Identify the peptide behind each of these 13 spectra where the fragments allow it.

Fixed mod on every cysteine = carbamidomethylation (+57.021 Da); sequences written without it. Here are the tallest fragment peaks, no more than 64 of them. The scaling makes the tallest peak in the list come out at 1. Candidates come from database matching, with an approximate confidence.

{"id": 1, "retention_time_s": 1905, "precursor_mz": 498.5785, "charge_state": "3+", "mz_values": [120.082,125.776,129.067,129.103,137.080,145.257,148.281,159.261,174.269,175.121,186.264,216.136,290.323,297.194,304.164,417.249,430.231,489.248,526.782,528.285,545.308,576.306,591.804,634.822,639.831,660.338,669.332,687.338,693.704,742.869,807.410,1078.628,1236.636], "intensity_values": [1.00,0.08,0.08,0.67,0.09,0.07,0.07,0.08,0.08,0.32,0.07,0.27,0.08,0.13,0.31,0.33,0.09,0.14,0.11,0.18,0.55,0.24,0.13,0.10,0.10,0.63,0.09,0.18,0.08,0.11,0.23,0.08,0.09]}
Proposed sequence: SKVDEQFDQLER, probability 99%
PTMs: none
Mass error: -1.4 ppm
Intensity explained: 63%
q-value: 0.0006
Interpreted peaks: 175.12: y1; 304.16: y2; 417.25: y3; 545.31: y4; 660.34: y5; 807.41: y6; 216.14: b2; 430.23: b4; 687.34: b6; 528.29: y4-NH3; 297.19: b3-H2O; 669.33: b6-H2O; 120.08: Imm-F

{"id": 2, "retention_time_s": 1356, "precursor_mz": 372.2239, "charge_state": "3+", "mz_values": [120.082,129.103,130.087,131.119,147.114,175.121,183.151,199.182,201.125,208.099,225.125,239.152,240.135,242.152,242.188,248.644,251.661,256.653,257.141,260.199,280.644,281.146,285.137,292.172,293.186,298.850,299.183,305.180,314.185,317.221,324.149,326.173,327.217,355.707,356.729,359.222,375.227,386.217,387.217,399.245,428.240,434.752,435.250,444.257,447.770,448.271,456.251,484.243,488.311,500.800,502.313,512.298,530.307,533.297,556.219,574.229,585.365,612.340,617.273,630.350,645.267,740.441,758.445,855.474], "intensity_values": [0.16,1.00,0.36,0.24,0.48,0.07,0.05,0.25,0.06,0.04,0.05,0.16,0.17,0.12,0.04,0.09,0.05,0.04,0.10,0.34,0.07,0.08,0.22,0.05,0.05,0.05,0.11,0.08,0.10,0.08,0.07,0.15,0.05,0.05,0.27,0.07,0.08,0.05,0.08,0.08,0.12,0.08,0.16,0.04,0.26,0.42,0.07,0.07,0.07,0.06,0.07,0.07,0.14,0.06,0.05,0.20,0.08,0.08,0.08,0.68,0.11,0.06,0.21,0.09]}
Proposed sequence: GKRTSPLDLK, probability 99%
PTMs: none
Mass error: -0.7 ppm
Intensity explained: 38%
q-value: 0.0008
Interpreted peaks: 147.11: y1; 260.20: y2; 375.23: y3; 488.31: y4; 585.37: y5; 293.19: y5^2; 530.31: b5; 314.19: b6^2; 740.44: b7; 855.47: b8; 428.24: b8^2; 129.10: y1-H2O; 130.09: y1-NH3; 242.19: y2-H2O; 512.30: b5-H2O; 256.65: b5-H2O^2; 305.18: b6-H2O^2; 502.31: a5; 326.17: int. PLD

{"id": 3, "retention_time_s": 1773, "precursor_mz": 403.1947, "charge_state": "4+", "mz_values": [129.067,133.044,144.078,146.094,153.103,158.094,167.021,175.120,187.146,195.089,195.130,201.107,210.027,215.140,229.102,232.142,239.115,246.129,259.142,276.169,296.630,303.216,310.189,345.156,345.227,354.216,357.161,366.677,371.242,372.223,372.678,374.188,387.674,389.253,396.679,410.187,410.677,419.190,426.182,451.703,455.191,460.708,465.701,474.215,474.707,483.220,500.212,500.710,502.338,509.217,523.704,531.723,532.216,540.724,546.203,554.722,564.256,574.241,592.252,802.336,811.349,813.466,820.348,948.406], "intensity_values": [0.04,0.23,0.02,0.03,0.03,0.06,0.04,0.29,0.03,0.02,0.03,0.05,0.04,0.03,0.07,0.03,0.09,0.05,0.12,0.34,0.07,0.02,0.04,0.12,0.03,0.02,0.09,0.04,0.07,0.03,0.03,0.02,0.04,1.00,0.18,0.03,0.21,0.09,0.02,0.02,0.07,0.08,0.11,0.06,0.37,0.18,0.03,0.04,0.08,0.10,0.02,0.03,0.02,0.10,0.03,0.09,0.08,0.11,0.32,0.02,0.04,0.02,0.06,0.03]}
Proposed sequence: HTTDHPMQCILTR, probability 99%
PTMs: only the fixed ones
Mass error: -0.2 ppm
Intensity explained: 72%
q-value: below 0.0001
Interpreted peaks: 175.12: y1; 276.17: y2; 389.25: y3; 195.13: y3^2; 502.34: y4; 239.12: b2; 455.19: b4; 592.25: b5; 296.63: b5^2; 345.16: b6^2; 820.35: b7; 410.68: b7^2; 948.41: b8; 474.71: b8^2; 554.72: b9^2; 158.09: y1-NH3; 259.14: y2-NH3; 371.24: y3-H2O; 372.22: y3-NH3; 574.24: b5-H2O; 802.34: b7-H2O; 465.70: b8-H2O^2; 546.20: b9-NH3^2; 564.26: a5; 187.15: int. LT-CO; 201.11: int. PM-CO; 215.14: int. LT; 229.10: int. PM; 357.16: int. PMQ; 133.04: Imm-C(cam)

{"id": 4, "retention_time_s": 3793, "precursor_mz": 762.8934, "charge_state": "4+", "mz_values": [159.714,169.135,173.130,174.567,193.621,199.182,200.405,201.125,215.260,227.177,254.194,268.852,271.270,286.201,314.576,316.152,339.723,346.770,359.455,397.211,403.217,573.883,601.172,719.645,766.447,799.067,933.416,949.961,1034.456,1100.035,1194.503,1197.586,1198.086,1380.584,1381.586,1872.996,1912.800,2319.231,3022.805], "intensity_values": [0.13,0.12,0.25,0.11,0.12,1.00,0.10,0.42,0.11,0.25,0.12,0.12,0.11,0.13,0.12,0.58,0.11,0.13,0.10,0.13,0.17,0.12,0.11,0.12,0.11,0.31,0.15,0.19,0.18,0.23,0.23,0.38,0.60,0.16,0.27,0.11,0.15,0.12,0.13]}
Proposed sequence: IISLDLPVAEVYKKVWCTTNEGEPMR, probability 90%
PTMs: only the fixed ones
Mass error: -0.5 ppm
Intensity explained: 53%
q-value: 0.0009
Interpreted peaks: 403.22: y3; 933.42: y8; 1034.46: y9; 1194.50: y10; 1380.58: y11; 949.96: y15^2; 1197.59: y20^2; 227.18: b2; 199.18: a2; 316.15: int. SLD; 397.21: int. PVAE; 1198.09: y20^2 iso1; 1381.59: y11 iso1

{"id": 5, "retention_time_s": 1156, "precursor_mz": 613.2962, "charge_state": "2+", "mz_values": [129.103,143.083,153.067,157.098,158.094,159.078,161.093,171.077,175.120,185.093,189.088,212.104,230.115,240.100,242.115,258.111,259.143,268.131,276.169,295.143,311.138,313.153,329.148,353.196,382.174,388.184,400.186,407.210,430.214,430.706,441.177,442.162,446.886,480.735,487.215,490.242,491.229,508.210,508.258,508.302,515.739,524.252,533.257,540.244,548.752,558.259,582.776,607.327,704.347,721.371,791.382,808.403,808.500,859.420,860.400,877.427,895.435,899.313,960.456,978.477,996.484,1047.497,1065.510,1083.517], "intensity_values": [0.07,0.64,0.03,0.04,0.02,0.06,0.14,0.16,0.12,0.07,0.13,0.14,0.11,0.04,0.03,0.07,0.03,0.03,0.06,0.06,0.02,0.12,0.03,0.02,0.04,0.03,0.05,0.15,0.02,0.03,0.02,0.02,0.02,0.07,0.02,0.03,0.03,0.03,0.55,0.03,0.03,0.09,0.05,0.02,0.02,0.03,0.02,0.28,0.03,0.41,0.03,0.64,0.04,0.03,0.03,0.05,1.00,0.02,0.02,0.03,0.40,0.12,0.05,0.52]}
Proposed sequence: AASTSARNYER, probability 85%
PTMs: none
Mass error: -5.6 ppm
Intensity explained: 61%
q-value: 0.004
Interpreted peaks: 175.12: y1; 808.40: y6; 895.44: y7; 996.48: y8; 1083.52: y9; 143.08: b2; 230.12: b3; 158.09: y1-NH3; 791.38: y6-NH3; 877.43: y7-H2O; 978.48: y8-H2O; 490.24: y8-NH3^2; 1065.51: y9-H2O; 533.26: y9-H2O^2; 212.10: b3-H2O; 313.15: b4-H2O; 400.19: b5-H2O; 159.08: int. AS; 161.09: int. ST-CO; 171.08: int. ST-H2O; 189.09: int. ST

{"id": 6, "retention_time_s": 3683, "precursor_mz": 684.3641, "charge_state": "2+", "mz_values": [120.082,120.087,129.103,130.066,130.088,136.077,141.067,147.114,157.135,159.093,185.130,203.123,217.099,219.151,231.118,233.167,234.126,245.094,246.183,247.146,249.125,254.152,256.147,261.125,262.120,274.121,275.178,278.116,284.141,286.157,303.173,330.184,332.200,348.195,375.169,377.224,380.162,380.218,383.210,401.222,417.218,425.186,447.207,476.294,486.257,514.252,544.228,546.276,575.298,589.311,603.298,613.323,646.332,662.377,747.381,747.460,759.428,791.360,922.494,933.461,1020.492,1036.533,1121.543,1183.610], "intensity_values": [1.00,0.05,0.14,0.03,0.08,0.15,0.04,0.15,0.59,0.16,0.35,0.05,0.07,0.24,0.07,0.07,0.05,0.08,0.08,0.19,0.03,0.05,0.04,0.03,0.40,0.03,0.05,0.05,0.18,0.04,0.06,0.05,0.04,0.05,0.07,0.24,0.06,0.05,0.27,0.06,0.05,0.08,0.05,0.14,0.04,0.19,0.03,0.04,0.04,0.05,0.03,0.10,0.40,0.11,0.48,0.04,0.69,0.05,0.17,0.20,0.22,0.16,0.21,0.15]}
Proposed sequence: ALFNYPWVMVK, probability 99%
PTMs: none
Mass error: +2.1 ppm
Intensity explained: 68%
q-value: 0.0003
Interpreted peaks: 147.11: y1; 246.18: y2; 377.22: y3; 476.29: y4; 662.38: y5; 759.43: y6; 380.22: y6^2; 922.49: y7; 1036.53: y8; 1183.61: y9; 185.13: b2; 332.20: b3; 129.10: y1-H2O; 130.09: y1-NH3; 157.14: a2; 203.12: int. VM-CO; 231.12: int. VM; 234.13: int. FN-CO; 256.15: int. PW-CO; 261.13: int. YP; 262.12: int. FN; 278.12: int. NY; 284.14: int. PW; 286.16: int. WV; 330.18: int. VMV; 375.17: int. NYP; 383.21: int. PWV; 425.19: int. FNY; 447.21: int. YPW; 514.25: int. PWVM; 546.28: int. YPWV; 613.32: int. PWVMV; 120.08: Imm-F; 136.08: Imm-Y; 159.09: Imm-W

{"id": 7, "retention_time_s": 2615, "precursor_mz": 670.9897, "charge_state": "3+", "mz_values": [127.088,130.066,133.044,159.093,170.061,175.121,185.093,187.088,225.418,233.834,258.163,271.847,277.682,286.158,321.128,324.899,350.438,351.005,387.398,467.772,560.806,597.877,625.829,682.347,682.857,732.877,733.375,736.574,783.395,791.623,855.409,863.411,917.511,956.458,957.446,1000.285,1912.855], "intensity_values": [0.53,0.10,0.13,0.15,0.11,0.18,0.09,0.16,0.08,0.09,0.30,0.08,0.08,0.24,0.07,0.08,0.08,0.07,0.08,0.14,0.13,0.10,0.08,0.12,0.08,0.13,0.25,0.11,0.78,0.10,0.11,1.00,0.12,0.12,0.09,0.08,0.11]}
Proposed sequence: VWCTTNEGEPMRIVYR, probability 99%
PTMs: only the fixed ones
Mass error: +1.1 ppm
Intensity explained: 56%
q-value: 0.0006
Interpreted peaks: 175.12: y1; 467.77: y7^2; 560.81: y9^2; 682.35: y11^2; 732.88: y12^2; 783.40: y13^2; 863.41: y14^2; 956.46: y15^2; 286.16: b2; 917.51: y7-NH3; 258.16: a2; 133.04: Imm-C(cam); 159.09: Imm-W

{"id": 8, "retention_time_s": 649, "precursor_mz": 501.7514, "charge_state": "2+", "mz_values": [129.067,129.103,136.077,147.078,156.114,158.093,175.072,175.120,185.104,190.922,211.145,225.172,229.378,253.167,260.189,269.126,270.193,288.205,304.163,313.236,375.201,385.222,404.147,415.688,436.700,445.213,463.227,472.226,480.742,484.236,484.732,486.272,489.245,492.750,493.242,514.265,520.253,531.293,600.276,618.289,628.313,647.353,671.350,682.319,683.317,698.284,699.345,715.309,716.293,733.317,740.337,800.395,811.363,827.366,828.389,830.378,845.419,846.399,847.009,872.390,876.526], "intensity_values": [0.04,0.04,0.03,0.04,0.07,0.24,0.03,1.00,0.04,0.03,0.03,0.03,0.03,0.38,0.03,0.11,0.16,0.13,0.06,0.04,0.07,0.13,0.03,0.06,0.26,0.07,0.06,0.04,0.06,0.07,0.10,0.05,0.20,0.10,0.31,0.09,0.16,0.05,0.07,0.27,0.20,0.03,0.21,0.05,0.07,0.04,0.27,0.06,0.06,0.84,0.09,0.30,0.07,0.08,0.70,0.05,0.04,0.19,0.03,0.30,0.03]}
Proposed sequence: LRDENAER, probability 99%
PTMs: none
Mass error: -0.8 ppm
Intensity explained: 77%
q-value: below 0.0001
Interpreted peaks: 175.12: y1; 304.16: y2; 375.20: y3; 489.25: y4; 618.29: y5; 733.32: y6; 445.21: y7^2; 270.19: b2; 385.22: b3; 514.27: b4; 628.31: b5; 699.35: b6; 828.39: b7; 158.09: y1-NH3; 600.28: y5-H2O; 715.31: y6-H2O; 716.29: y6-NH3; 872.39: y7-NH3; 436.70: y7-NH3^2; 253.17: b2-NH3; 682.32: b6-NH3; 811.36: b7-NH3; 486.27: a4; 671.35: a6; 800.40: a7; 492.75: precursor-H2O^2; 493.24: precursor-NH3^2

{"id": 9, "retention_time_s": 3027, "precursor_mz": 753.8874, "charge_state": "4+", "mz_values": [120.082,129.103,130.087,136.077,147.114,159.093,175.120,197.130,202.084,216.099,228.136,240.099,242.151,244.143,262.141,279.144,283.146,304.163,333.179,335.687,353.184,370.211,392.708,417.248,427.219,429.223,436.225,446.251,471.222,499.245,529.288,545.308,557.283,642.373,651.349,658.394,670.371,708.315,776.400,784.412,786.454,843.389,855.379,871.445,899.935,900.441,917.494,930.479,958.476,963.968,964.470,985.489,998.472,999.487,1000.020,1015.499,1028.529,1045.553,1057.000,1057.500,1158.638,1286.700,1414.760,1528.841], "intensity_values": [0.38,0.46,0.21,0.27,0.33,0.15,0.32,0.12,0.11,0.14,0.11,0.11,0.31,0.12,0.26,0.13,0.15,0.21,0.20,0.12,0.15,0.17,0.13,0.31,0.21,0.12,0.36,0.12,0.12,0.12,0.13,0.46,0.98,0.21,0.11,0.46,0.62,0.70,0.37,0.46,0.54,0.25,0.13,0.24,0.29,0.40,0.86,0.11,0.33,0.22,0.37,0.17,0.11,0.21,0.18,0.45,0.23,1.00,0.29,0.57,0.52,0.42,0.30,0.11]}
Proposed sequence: RSAGGQLNSSGPSASQLQQLQMQLQLER, probability 99%
PTMs: none
Mass error: -0.1 ppm
Intensity explained: 61%
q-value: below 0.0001
Interpreted peaks: 175.12: y1; 304.16: y2; 417.25: y3; 545.31: y4; 658.39: y5; 786.45: y6; 917.49: y7; 1045.55: y8; 1158.64: y9; 1286.70: y10; 1414.76: y11; 244.14: b2; 429.22: b5; 557.28: b6; 279.14: b6^2; 670.37: b7; 335.69: b7^2; 784.41: b8; 392.71: b8^2; 871.45: b9; 436.23: b9^2; 958.48: b10; 1015.50: b11; 1028.53: y8-NH3; 427.22: b9-H2O^2; 998.47: b11-NH3; 499.25: b11-H2O^2; 529.29: a6; 642.37: a7; 930.48: a10; 202.08: int. NS; 216.10: int. SQ; 228.14: int. LN; 242.15: int. QL; 370.21: int. QLQ; 471.22: int. PSASQ

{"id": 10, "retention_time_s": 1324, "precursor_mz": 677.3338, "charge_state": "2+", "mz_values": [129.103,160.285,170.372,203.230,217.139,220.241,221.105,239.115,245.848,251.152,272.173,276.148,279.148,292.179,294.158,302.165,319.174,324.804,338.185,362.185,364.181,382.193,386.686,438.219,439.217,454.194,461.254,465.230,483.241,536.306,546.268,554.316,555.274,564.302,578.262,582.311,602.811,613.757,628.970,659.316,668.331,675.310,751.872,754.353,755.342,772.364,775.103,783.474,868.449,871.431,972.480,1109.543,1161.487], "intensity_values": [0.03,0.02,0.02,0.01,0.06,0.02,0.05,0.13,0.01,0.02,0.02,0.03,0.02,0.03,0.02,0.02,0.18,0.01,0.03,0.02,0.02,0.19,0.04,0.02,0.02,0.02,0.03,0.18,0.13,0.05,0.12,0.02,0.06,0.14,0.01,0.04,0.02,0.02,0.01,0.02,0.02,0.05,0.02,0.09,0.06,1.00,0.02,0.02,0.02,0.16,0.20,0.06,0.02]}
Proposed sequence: YRYVHSDTNAK, probability 25%
Interpreted peaks: 772.36: y7; 386.69: y7^2; 871.43: y8; 483.24: b3; 582.31: b4; 129.10: y1-H2O; 754.35: y7-H2O; 755.34: y7-NH3; 302.17: b2-H2O; 465.23: b3-H2O; 564.30: b4-H2O; 292.18: a2; 554.32: a4; 668.33: precursor-H2O^2

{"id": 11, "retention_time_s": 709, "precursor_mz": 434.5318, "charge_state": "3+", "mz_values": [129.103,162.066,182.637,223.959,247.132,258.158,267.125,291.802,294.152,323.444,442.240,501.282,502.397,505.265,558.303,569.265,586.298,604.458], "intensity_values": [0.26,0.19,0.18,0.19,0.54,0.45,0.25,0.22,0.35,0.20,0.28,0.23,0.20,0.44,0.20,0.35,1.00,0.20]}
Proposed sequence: RTPSSGM(+15.99)SSTM(+15.99)K, probability 90%
PTMs: oxidation on M7 and oxidation on M11
Mass error: -1.2 ppm
Intensity explained: 58%
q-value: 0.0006
Interpreted peaks: 294.15: y2; 569.27: y5; 258.16: b2; 442.24: b4; 586.30: b6; 129.10: y1-H2O; 505.27: y5-CH4SO; 558.30: a6

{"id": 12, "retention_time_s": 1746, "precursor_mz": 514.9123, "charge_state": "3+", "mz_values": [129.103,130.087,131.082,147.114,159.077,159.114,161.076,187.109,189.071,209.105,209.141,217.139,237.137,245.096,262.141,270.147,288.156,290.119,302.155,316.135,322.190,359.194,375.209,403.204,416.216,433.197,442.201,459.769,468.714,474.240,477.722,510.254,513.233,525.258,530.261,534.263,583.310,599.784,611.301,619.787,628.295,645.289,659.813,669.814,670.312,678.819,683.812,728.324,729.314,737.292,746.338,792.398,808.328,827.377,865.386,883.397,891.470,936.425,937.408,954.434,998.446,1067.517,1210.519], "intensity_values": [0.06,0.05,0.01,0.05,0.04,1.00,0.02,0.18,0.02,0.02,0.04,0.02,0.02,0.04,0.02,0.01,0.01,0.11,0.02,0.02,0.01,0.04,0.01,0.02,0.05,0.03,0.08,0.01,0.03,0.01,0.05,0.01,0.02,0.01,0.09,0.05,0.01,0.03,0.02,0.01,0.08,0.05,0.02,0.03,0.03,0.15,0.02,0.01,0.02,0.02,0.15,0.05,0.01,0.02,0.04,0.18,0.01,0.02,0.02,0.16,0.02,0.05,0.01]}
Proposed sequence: SVTGMLAHTDNGPDK, probability 99%
PTMs: none
Mass error: +0.4 ppm
Intensity explained: 89%
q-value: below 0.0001
Interpreted peaks: 147.11: y1; 262.14: y2; 359.19: y3; 416.22: y4; 530.26: y5; 645.29: y6; 746.34: y7; 883.40: y8; 442.20: y8^2; 954.43: y9; 477.72: y9^2; 1067.52: y10; 534.26: y10^2; 599.78: y11^2; 628.30: y12^2; 678.82: y13^2; 187.11: b2; 288.16: b3; 129.10: y1-H2O; 130.09: y1-NH3; 513.23: y5-NH3; 728.32: y7-H2O; 729.31: y7-NH3; 865.39: y8-H2O; 433.20: y8-H2O^2; 936.43: y9-H2O; 937.41: y9-NH3; 468.71: y9-H2O^2; 525.26: y10-H2O^2; 619.79: y12-NH3^2; 669.81: y13-H2O^2; 670.31: y13-NH3^2; 270.15: b3-H2O; 159.11: a2; 131.08: int. TG-CO; 159.08: int. TG; 161.08: int. GM-CO; 189.07: int. GM; 209.11: int. AH; 290.12: int. TGM; 302.16: int. GML; 322.19: int. LAH; 403.20: int. TGML

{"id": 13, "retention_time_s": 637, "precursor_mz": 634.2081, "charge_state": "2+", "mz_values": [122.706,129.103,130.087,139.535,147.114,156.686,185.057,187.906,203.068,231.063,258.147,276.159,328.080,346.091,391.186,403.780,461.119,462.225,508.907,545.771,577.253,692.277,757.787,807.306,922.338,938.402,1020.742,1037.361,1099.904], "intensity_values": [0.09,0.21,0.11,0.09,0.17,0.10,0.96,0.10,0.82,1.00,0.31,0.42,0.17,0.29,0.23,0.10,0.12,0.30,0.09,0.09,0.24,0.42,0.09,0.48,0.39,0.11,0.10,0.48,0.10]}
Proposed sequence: DDDDDDDADEK, probability 99%
PTMs: none
Mass error: +0.7 ppm
Intensity explained: 75%
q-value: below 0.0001
Interpreted peaks: 147.11: y1; 276.16: y2; 391.19: y3; 462.23: y4; 577.25: y5; 692.28: y6; 807.31: y7; 922.34: y8; 1037.36: y9; 231.06: b2; 346.09: b3; 461.12: b4; 129.10: y1-H2O; 130.09: y1-NH3; 258.15: y2-H2O; 328.08: b3-H2O; 203.07: a2

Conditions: Proteolytic enzyme: trypsin. Recorded with HCD fragmentation (instrument: Orbitrap Exploris 480).